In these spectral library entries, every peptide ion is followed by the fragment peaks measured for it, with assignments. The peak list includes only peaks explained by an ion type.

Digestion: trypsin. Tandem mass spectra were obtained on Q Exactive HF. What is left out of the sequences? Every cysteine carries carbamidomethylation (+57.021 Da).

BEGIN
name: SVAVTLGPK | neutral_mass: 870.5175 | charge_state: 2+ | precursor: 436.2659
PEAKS
155.0811: 1 internal-GP
159.1123: 100 a2+
171.1126: 3 internal-VA
187.1071: 24 b2+
226.1549: 2 y2-H2O+
244.1653: 21 y2+
258.1445: 4 b3+
301.1859: 29 y3+
414.2678: 12 y4+
515.3176: 21 y5+
614.3868: 12 y6+
685.4222: 73 y7+
END
Probability: 0.99